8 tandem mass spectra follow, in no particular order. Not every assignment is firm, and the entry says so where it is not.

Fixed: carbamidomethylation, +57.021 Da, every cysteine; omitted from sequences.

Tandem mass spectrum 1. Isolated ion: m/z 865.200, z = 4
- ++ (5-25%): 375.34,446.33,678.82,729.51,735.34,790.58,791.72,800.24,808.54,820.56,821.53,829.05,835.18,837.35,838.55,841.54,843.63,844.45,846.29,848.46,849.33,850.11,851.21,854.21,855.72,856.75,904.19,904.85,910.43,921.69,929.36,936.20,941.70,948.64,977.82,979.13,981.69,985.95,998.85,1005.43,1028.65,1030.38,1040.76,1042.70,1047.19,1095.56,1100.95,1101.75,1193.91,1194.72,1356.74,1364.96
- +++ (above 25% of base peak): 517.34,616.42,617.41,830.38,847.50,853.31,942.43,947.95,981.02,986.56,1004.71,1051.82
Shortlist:
1) GMIWNTDLVETLELQNLMVN[Deamidated]ALQTIVAAEAR 45%
2) GMIWNTDLVETLELQNLMVNALQTIVAAEAR picked at isotope +1 30%
3) GMIWNTDLVETLELQNLMVNALQ[Deamidated]TIVAAEAR 10%
Peaks accounted for for the leading candidate:
375.34: y3
446.33: y4
517.34: y5
616.42: y6
617.41: y6 M+1
729.51: y7
830.38: y8
985.95: b17^2
1030.38: b9
1051.82: b18^2
1356.74: y13

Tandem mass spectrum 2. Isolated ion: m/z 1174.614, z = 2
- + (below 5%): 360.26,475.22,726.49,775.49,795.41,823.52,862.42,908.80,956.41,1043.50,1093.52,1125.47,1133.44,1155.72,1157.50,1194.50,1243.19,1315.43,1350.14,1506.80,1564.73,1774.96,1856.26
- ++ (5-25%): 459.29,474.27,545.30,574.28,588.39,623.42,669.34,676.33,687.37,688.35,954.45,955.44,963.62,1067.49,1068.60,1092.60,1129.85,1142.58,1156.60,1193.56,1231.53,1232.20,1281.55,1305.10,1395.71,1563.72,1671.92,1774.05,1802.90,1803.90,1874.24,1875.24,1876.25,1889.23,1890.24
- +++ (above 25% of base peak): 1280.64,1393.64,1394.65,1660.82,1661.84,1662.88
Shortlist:
1) M[Oxidation]VLVDLPGIISTETSVMAPETK picked at isotope +1 99%
Calculated mass: 2346.2062 Da
Matched intensity: 69%
Order not shown by the fragments: M1-V4, P19-K22
Peaks accounted for:
459.29: b4
474.27: y4
475.22: y4 M+1
545.30: y5
574.28: b5
588.39: y11-H2O^2
669.34: b6-H2O
676.33: y6
687.37: b6
688.35: b6 M+1
775.49: y7
823.52: b8-H2O
862.42: y8
954.45: b9
955.44: b9 M+1
963.62: y9
1067.49: b10
1092.60: y10
1093.52: y10 M+1
1193.56: y11
1194.50: y11 M+1
1280.64: y12
1281.55: y12 M+1
1393.64: y13
1394.65: y13 M+1
1506.80: y14
1563.72: y15
1564.73: y15 M+1
1660.82: y16
1661.84: y16 M+1
1671.92: b16
1774.05: y17
1802.90: b17
1803.90: b17 M+1

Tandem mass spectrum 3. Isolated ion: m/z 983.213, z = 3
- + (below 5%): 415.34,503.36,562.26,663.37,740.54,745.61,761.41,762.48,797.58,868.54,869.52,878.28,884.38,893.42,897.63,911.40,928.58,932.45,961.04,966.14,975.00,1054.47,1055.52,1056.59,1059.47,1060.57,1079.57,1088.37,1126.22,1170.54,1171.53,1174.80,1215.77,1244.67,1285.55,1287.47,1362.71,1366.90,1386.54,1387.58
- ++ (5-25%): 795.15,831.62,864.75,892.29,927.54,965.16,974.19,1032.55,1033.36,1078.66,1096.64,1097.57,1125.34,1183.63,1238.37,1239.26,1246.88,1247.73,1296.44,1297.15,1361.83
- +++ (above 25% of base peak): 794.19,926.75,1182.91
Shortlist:
1) GSIVVQN[Deamidated]GQVLPPAPPPKLDAAPAAAAAPTK 75%
2) GSIVVQNGQ[Deamidated]VLPPAPPPKLDAAPAAAAAPTK 10%
Peaks accounted for for the leading candidate:
745.61: y16^2
794.19: y17^2
797.58: y9
884.38: b9
926.75: y20^2
974.19: y21-H2O^2
1032.55: y22^2
1078.66: b11-H2O
1096.64: b11 or y23^2
1182.91: y25^2
1246.88: y26^2
1296.44: y27^2
1361.83: b14
1362.71: b14 M+1

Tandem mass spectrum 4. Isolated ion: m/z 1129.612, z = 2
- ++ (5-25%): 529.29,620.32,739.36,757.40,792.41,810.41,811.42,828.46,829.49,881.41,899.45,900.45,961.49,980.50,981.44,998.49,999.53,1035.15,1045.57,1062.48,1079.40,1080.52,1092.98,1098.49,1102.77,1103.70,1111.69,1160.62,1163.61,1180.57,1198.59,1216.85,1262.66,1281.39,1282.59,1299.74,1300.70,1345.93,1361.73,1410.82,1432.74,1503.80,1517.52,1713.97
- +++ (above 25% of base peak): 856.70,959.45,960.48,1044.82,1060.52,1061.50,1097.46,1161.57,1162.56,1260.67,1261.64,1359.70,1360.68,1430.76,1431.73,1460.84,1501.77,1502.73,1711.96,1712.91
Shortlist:
1) GIGN[Deamidated]GFPLAAVVTTPEIALSMAK 85%
Calculated mass: 2257.2028 Da
Matched intensity: 78%
Order not shown by the fragments: G1-I2, G3-F6, P7-L8, P15-I17, A18-K23
Peaks accounted for:
529.29: b6-H2O
620.32: y6
739.36: b8-H2O
757.40: b8
810.41: b9-H2O
828.46: b9
829.49: b9 M+1
856.70: y17^2
881.41: b10-H2O
899.45: b10
900.45: b10 M+1
959.45: y9
960.48: y9 M+1
980.50: b11-H2O
998.49: b11
999.53: b11 M+1
1044.82: y21^2
1060.52: y10
1061.50: y10 M+1
1097.46: b12
1098.49: b12 M+1
1161.57: y11
1162.56: y11 M+1
1180.57: b13-H2O
1198.59: b13
1260.67: y12
1261.64: y12 M+1
1299.74: b14
1300.70: b14 M+1
1359.70: y13
1360.68: y13 M+1
1430.76: y14
1431.73: y14 M+1
1501.77: y15
1502.73: y15 M+1
1711.96: y17
1712.91: y17 M+1

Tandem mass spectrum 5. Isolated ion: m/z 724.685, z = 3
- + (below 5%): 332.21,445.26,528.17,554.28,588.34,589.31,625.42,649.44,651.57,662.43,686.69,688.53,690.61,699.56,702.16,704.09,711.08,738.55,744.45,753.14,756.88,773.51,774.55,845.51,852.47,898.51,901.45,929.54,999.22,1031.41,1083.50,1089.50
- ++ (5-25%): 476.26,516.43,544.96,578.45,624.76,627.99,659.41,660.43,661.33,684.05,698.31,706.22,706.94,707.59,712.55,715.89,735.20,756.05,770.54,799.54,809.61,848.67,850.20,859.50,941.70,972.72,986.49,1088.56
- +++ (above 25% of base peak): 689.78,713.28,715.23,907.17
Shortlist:
1) QIGGVVLANACGPCIGQWDR picked at isotope +1 85%
2) QIGGVVLAN[Deamidated]ACGPCIGQWDR 15%
Calculated mass: 2170.0412 Da
Matched intensity: 20%
Order not shown by the fragments: Q1-V6, L7-A8, P13-I15, G16-Q17, D19-R20
Peaks accounted for for the leading candidate:
476.26: y3
516.43: y8^2
544.96: y9^2
554.28: b6
624.76: y10^2
649.44: b7-H2O
660.43: y11^2
661.33: y5
662.43: y5 M+1
738.55: b8
756.05: b15^2
809.61: y14^2
852.47: b9
941.70: b18^2
1031.41: y8
1083.50: b11
1088.56: y9
1089.50: y9 M+1

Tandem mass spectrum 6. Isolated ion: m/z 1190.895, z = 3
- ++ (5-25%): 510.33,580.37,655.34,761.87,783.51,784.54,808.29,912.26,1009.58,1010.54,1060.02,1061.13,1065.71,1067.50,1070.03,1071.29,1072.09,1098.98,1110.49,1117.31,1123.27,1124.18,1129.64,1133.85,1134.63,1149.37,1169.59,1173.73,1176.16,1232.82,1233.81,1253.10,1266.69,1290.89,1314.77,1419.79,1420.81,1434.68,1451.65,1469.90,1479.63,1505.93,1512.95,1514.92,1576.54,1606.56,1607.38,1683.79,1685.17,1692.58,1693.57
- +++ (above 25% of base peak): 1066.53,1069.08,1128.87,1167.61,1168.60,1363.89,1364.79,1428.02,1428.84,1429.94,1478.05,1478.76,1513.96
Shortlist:
1) SVGDGEAVEFDVVEGEKGNEAANVTGPEGAHVQGSK picked at isotope +1 85%
2) SVGDGEAVEFDVVEGEKGN[Deamidated]EAANVTGPEGAHVQGSK 10%
Calculated mass: 3568.6554 Da
Matched intensity: 48%
Order not shown by the fragments: S1-V2, G3-D4, G5-A7, F10-D11, G15-E20, A22-N23, P27-E28, G29-A30, H31-V32, Q33-K36
Peaks accounted for for the leading candidate:
655.34: y6
761.87: y16^2
783.51: y8
912.26: y19^2 or y9
1009.58: y10
1010.54: y10 M+1
1060.02: b21^2 or y22-H2O^2
1066.53: y11
1067.50: y11 M+1
1069.08: y22^2
1071.29: y32^3
1128.87: y34^3
1133.85: y23^2
1167.61: y12
1168.60: y12 M+1
1232.82: y25^2
1266.69: y13
1363.89: y27^2
1428.02: y28^2
1434.68: y15-NH3
1451.65: y15
1478.05: y29^2
1505.93: y16-NH3
1576.54: b32^2
1606.56: y32^2
1692.58: y34^2

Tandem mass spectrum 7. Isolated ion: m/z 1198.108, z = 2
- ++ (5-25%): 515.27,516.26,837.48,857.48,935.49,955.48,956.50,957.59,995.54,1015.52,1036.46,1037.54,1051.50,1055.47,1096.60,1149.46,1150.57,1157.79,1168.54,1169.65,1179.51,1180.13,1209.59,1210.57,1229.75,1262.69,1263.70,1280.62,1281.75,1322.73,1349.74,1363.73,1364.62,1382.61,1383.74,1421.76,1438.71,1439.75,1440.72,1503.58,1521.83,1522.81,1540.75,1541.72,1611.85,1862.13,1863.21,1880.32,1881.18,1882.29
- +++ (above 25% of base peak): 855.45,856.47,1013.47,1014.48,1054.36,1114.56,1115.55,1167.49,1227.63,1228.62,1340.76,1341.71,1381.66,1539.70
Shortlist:
1) YFTLEEGDVILTGTPSGVGPVDK picked at isotope +1 90%
Calculated mass: 2393.2002 Da
Matched intensity: 85%
Order not shown by the fragments: Y1-L4, G7-D8, P15-V18, G19-K23
Peaks accounted for:
515.27: y5
516.26: y5 M+1
837.48: y9-H2O
855.45: y9
856.47: y9 M+1
935.49: y19^2
955.48: b8
956.50: y10
957.59: y10 M+1
995.54: y11-H2O
1013.47: y11
1014.48: y11 M+1
1036.46: b9-H2O
1037.54: b9-H2O M+1
1054.36: b9
1055.47: b9 M+1
1096.60: y12-H2O
1114.56: y12
1115.55: y12 M+1
1149.46: b10-H2O
1150.57: b10-H2O M+1
1167.49: b10
1168.54: b10 M+1
1209.59: y13-H2O
1227.63: y13
1228.62: y13 M+1
1262.69: b11-H2O
1263.70: b11-H2O M+1
1280.62: b11
1281.75: b11 M+1
1322.73: y14-H2O
1340.76: y14
1341.71: y14 M+1
1363.73: b12-H2O
1381.66: b12
1382.61: b12 M+1
1421.76: y15-H2O
1438.71: b13
1439.75: y15
1440.72: y15 M+1
1521.83: b14-H2O
1522.81: b14-H2O M+1
1539.70: b14
1540.75: b14 M+1
1611.85: y17

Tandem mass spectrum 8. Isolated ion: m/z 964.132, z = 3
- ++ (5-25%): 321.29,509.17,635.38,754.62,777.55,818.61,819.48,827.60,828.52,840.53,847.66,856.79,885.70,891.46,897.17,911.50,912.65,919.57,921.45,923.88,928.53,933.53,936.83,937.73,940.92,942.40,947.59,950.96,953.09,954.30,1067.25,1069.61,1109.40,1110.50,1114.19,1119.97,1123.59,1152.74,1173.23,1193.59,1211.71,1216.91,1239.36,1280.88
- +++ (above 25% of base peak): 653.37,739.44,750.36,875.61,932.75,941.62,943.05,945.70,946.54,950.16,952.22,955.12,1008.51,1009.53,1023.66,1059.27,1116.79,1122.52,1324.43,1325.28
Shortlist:
1) QLSESLDAFGYKWEINPGDGAFYGPK picked at isotope +1 98%
Calculated mass: 2888.3657 Da
Matched intensity: 37%
Order not shown by the fragments: Q1-E4, G10-Y11, K12-I15, G18-D19, G20-K26
Peaks accounted for:
739.44: y7
754.62: b13-H2O^2
875.61: b15-H2O^2
911.50: y9
921.45: y16^2 or y25^3
941.62: b16^2
950.16: y17^2
1008.51: y10
1009.53: y10 M+1
1023.66: y18^2
1059.27: y19^2
1067.25: b19-H2O^2
1116.79: y20^2
1122.52: y11
1123.59: y11 M+1
1173.23: y21^2
1193.59: b11-H2O
1211.71: b11
1216.91: y22^2

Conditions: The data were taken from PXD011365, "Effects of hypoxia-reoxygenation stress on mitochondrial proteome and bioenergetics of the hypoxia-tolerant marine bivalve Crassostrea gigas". Derived from Magallana gigas. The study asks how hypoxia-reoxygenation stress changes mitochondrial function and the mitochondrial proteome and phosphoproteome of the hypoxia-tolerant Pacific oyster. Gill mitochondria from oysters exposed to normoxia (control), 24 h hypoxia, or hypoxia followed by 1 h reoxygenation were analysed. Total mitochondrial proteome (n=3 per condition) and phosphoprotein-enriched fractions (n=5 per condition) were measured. Protein cleavage by trypsin. The fragment scans are low resolution (about ±0.5 m/z).